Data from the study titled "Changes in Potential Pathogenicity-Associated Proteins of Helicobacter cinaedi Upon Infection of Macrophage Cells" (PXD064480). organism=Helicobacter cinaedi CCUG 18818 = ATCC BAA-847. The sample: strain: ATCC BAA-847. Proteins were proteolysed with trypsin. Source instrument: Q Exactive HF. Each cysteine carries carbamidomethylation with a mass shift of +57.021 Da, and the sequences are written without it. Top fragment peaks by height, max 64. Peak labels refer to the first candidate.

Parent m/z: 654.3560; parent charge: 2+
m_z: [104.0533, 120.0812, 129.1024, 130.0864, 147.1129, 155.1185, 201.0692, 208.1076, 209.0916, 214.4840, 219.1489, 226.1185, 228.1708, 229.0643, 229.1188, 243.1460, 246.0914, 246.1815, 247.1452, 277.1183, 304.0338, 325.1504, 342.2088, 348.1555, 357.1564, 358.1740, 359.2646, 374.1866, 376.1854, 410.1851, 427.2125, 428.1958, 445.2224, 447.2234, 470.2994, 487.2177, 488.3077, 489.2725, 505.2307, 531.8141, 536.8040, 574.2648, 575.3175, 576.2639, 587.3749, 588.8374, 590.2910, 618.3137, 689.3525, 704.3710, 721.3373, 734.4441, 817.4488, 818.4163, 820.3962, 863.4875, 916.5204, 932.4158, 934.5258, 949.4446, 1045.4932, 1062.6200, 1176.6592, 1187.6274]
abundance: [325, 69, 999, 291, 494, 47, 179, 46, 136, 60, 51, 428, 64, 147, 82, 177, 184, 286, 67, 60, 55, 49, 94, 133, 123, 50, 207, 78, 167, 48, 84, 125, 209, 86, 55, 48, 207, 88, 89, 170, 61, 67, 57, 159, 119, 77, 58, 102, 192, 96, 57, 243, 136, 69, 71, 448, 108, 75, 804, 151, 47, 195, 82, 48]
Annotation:
147.1129	y1 +K
246.1815	y2 +V
359.2646	y3 +L
488.3077	y4 +E
587.3749	y5 +V
734.4441	y6 +F
863.4875	y7 +E
934.5258	y8 +A
1062.6200	y9 +K
531.8141	y9²⁺
1176.6592	y10 +N
588.8374	y10²⁺
246.0914	b2 +MN
374.1866	b3 +K
445.2224	b4 +A
574.2648	b5 +E
721.3373	b6 +F
820.3962	b7 +V
949.4446	b8 +E
129.1024	y1-H2O
130.0864	y1-NH3
228.1708	y2-H2O
470.2994	y4-H2O
916.5204	y8-H2O
229.0643	b2-NH3
357.1564	b3-NH3
427.2125	b4-H2O
428.1958	b4-NH3
932.4158	b8-NH3
1045.4932	b9-NH3
219.1489	internal FV-CO
229.1188	internal VE
243.1460	internal NK
247.1452	internal FV
277.1183	internal EF
348.1555	internal AEF
358.1740	internal EFV-H2O
376.1854	internal EFV
447.2234	internal AEFV
489.2725	internal FVEL
505.2307	internal EFVE
104.0533	imm M
120.0812	imm F
Possible identities:
1. MNKAEFVELVK	0.99
Modifications: none
Share of listed intensity explained: 78%
Backbone bonds with an ion: 10 of 10
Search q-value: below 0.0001
Source protein: DNA-binding protein HU (hup, A0AAI8QHU3)
Order taken from the database: none